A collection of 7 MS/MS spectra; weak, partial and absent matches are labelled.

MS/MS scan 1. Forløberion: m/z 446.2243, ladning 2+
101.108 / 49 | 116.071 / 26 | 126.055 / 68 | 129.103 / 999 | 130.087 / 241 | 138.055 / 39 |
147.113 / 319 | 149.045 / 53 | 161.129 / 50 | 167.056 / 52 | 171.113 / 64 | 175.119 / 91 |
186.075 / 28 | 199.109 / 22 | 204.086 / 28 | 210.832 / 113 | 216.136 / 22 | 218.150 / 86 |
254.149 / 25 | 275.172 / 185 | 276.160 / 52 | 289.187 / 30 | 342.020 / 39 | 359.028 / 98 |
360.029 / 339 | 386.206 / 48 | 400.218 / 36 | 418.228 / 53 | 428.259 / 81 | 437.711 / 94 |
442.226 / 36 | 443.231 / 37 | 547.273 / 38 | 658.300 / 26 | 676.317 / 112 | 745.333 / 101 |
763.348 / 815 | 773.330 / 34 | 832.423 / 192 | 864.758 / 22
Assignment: KSEEE[Methyl]GAK, probability 85%
Modifications: methylation on E5
Monoisotopic mass: 890.4345 Da
Observed mass: 890.434 Da
Order not shown by the fragments: none
What each peak is:
a1	101.108
y1-H2O	129.103
y1-NH3	130.087
y1	147.113
b2-NH3	199.109
b2	216.136
y2	218.150
y3	275.172
y4-H2O	400.218
y4	418.228
precursor-NH3++	437.711
y5	547.273
y6-H2O	658.300
y6	676.317
b7	745.333
y7	763.348

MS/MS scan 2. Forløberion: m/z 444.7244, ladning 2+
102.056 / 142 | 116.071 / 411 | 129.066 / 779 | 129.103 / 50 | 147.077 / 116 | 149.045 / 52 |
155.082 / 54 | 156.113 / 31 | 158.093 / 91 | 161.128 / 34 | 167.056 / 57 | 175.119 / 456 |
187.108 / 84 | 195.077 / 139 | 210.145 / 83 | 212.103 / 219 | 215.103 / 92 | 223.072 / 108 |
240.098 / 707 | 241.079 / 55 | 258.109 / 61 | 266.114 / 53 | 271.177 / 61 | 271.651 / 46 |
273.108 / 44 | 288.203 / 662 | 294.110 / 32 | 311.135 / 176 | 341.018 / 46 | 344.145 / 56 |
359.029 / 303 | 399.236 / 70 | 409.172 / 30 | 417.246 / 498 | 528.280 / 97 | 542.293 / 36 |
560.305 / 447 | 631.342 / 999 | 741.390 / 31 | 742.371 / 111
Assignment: EQAE[Methyl]ELR, probability 90%
Modifications: methylation on E4
Monoisotopic mass: 887.4349 Da
Observed mass: 887.434 Da
Order not shown by the fragments: E1-Q2
What each peak is:
a1	102.056
y1-NH3	158.093
y1	175.119
internal AE[Methyl]-CO	187.108
internal AE[Methyl]	215.103
b2-H2O	240.098
b2-NH3	241.079
b2	258.109
y2-NH3	271.177
y4-H2O++	271.651
internal E[Methyl]E	273.108
y2	288.203
b3-H2O	311.135
internal AE[Methyl]E	344.145
y3-H2O	399.236
y3	417.246
y4-H2O	542.293
y4	560.305
y5	631.342
y6-H2O	741.390
y6-NH3	742.371

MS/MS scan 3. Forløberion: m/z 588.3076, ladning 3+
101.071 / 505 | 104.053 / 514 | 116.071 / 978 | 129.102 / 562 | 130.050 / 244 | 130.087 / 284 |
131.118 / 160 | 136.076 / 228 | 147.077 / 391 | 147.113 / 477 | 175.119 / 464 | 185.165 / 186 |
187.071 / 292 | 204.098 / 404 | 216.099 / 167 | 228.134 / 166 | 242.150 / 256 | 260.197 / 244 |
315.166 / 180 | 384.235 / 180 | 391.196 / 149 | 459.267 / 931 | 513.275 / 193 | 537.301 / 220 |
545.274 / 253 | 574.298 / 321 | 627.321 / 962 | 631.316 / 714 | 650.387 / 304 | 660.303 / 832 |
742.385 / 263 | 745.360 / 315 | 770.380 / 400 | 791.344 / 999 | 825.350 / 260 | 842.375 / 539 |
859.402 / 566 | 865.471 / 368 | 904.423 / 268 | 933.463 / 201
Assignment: RNIEGGE[Methyl]QSQLNYLK, probability 90%
Modifications: methylation on E7
Monoisotopic mass: 1761.9010 Da
Observed mass: 1761.901 Da
Order not shown by the fragments: R1-I3, S9-Q10, N12-Y13
What each peak is:
imm Q	101.071
y1-H2O	129.102
y1-NH3	130.087
imm Y	136.076
y1	147.113
y2	260.197
b3	384.235
internal LNY	391.196
b4	513.275
y4	537.301
b6	627.321
y5	650.387
a7	742.385
b7	770.380
y7	865.471

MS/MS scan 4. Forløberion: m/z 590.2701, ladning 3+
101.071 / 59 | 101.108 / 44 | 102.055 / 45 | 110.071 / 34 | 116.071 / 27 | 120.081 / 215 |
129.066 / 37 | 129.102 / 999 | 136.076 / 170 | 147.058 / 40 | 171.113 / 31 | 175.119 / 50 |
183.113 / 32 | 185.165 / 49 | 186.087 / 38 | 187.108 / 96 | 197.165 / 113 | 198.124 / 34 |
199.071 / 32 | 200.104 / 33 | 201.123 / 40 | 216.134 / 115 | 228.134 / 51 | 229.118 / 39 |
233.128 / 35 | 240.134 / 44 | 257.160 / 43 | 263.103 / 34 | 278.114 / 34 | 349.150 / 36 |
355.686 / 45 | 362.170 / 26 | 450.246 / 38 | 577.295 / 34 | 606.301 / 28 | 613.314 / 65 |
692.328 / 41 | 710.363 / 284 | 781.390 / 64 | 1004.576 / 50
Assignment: LNEADC[+71.0371]E[+14.0157]QAPYFQR, probability 15% or LNE[+14.0157]ADC[+71.0371]EQAPYFQR, probability 15% or LNEAD[+14.0157]C[+71.0371]EQAPYFQR, probability 5%
The site of the modification is ambiguous.
Observed mass: 1767.788 Da
What each peak is for the first candidate:
imm Q	101.071
imm E	102.055
imm F	120.081
imm Y	136.076
y1	175.119
b2	228.134
y5++	355.686
y3	450.246
y4	613.314
y5	710.363
y6	781.390

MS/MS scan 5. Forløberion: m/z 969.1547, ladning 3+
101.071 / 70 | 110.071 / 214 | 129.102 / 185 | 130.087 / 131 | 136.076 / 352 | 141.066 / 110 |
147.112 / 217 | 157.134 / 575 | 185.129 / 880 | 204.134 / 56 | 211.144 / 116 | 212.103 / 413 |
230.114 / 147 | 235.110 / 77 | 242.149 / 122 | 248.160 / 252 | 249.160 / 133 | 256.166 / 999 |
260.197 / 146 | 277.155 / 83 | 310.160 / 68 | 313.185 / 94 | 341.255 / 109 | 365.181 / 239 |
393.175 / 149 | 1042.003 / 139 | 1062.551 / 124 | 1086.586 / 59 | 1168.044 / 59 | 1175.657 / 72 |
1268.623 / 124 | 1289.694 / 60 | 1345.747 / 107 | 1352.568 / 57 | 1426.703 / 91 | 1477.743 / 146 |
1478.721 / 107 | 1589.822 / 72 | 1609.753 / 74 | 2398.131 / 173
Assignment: GTAYITDVGM[Oxidation]TGPYDGILGMDRETIIK selected as M+2, probability 90%
Modifications: oxidation on M10
Monoisotopic mass: 2902.4092 Da
Observed mass: 2904.442 Da (M+2 peak)
Order not shown by the fragments: G1-A3, T6-V8, G9-D15, G16-I17, G19-I25
What each peak is:
y1-H2O	129.102
y1-NH3	130.087
imm Y	136.076
b2-H2O	141.066
y1	147.112
b3-H2O	212.103
b3	230.114
y2	260.197
a4	365.181
b4	393.175
y19++	1042.003
y9	1062.551
y10	1175.657
y12	1345.747
y22	2398.131

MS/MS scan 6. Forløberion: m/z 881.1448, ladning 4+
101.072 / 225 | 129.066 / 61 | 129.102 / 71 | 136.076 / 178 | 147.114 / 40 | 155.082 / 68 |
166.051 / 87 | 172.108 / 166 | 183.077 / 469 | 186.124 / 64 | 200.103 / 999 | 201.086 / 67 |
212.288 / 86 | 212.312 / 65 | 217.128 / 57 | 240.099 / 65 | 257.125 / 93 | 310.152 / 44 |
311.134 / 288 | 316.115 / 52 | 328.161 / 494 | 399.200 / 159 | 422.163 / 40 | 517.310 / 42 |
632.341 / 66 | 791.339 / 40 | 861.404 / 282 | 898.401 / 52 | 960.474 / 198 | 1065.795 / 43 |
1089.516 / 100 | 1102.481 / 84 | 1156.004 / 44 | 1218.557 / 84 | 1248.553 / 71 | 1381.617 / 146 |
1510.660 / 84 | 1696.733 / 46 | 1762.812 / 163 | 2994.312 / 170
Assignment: AQQAQGGANAEGKADDN[Deamidated]VVDAEYEEVNDDQNKK, probability 85%
Modifications: deamidation on N17
Monoisotopic mass: 3520.5462 Da
Observed mass: 3520.550 Da
Order not shown by the fragments: A1-Q2, Q5-E11, G12-K13, A14-V18, D20-A21, N27-D28, Q30-K32
What each peak is:
imm Q	101.072
internal GA	129.066
y1-H2O	129.102
imm Y	136.076
y1	147.114
a2	172.108
b2-NH3	183.077
internal GK	186.124
b2	200.103
internal AE	201.086
internal QQ	257.125
b3-H2O	310.152
b3-NH3	311.134
internal DAE	316.115
b3	328.161
b4	399.200
y4	517.310
y5	632.341
y7	861.404
y15++	898.401
y8	960.474
y9	1089.516
y20++	1156.004
y10	1218.557
y22++	1248.553
y11	1381.617
y12	1510.660
y14	1696.733

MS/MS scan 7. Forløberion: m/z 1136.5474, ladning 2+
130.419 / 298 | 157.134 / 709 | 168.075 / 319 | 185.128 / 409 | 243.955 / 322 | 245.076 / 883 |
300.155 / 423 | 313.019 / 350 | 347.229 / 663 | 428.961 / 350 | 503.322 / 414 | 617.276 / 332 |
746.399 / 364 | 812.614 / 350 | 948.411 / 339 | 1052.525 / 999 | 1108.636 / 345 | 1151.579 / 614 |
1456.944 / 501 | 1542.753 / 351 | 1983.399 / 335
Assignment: AIDESTIDEFVYE[Methyl]NEGVSLK, probability 40%
Observed mass: 2271.080 Da
What each peak is:
a2	157.134
b2	185.128
internal DE	245.076
b3	300.155
y3	347.229
y5	503.322
b6	617.276
y7	746.399
y9	1052.525
y10	1151.579

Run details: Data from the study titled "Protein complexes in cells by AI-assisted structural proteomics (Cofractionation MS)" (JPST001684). The sample was sourced from Bacillus subtilis subsp. subtilis str. 168. Protease used: trypsin. The instrument in this experiment was Q Exactive.